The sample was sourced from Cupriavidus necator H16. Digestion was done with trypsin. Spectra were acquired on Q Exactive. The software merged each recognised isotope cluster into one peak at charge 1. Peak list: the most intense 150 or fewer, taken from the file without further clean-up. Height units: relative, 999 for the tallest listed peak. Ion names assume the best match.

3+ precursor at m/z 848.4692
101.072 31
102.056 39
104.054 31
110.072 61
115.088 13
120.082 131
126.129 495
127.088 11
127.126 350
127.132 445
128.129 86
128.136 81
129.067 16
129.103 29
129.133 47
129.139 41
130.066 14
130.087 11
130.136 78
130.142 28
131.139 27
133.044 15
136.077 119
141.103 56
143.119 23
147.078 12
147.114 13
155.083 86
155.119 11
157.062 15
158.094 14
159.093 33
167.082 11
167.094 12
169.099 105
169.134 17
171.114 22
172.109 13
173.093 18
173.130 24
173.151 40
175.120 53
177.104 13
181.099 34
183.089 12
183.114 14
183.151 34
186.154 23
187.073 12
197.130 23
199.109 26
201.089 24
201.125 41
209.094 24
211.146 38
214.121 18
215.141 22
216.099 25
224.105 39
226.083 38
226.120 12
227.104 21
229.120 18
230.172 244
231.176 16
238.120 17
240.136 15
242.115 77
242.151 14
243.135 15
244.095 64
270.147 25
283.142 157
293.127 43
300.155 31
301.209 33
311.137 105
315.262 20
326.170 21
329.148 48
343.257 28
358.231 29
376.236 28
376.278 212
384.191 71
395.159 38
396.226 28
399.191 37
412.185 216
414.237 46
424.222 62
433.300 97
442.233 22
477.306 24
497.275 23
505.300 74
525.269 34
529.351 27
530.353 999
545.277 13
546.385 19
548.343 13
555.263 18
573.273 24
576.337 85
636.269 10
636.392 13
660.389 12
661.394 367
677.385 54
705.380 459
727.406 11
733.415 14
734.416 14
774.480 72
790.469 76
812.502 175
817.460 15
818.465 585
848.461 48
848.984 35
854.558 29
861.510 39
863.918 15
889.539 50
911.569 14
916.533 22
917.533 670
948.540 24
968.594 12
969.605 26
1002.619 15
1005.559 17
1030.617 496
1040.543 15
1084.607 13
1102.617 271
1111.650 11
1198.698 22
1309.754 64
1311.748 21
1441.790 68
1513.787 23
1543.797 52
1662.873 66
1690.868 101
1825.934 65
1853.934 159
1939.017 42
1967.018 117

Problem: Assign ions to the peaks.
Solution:
530.353 y3
917.533 b7
818.465 b6
1030.617 b8
126.129 tag reporter
705.380 b5
127.132 tag reporter
661.394 y4
127.126 tag reporter
1102.617 y9
230.172 cleaved tag
412.185 internal PANE
376.278 y1
283.142 internal PAN
120.082 imm F
169.099 internal PA
433.300 y2
128.129 tag reporter
155.083 internal PG
576.337 b4
128.136 tag reporter
130.136 tag reporter
242.115 internal PGS
790.469 a6
505.300 b3
774.480 y5
1441.790 b12
244.095 internal NE
141.103 internal PA-CO
677.385 a5
889.539 a7
329.148 internal PGSS
129.133 tag reporter
129.139 tag reporter
201.125 internal SI
224.105 internal PGS-H2O
102.056 imm E
861.510 y6
226.083 internal NE-H2O
211.146 internal LP
183.151 internal LP-CO
301.209 b1
104.054 imm M
358.231 b2
130.142 tag reporter
396.226 internal LPAN
131.139 tag reporter
199.109 internal EP-CO
216.099 internal NE-CO
477.306 a3
209.094 internal EP-H2O
948.540 y7
573.273 internal PGSSIM
173.130 internal SI-CO
201.089 internal AE
1513.787 y13
1198.698 b10
442.233 internal PGSSI
215.141 internal EL-CO
227.104 internal EP
173.093 internal AE-CO
1005.559 y8
231.176 cleaved tag iso1
1002.619 a8
243.135 internal EL
183.114 internal SI-H2O
1084.607 y9-H2O
548.343 a4
127.088 internal PG-CO

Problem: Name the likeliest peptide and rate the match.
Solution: [+229.1629]-AGFAELVLPANEPGSSIMPGK[+229.1629] (0.99)

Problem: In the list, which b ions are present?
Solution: b1, b2, b3, b4, b5, b6, b7, b8, b10 and b12.

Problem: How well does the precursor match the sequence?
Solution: Error in ppm: -0.5 (calculated m/z 848.4696).

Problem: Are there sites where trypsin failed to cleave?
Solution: Zero missed sites.